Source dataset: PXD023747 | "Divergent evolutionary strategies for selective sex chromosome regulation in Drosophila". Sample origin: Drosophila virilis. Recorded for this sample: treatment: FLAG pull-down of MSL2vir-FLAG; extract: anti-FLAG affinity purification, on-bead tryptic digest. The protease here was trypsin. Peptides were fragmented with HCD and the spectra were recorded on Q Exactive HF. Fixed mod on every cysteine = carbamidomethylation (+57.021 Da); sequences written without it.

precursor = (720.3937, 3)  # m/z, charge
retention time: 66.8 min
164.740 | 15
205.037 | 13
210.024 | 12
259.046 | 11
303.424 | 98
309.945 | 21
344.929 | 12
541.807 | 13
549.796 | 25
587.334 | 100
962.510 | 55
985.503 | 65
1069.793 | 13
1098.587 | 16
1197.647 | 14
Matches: {"SSVRVPTGSNLVFIDPMALR": "60%"}
Measured neutral mass: 2158.159 Da
What each peak is: 587.334 is y5; 962.510 is y8; 985.503 is b10; 1098.587 is b11; 549.796 is b11^2; 1197.647 is b12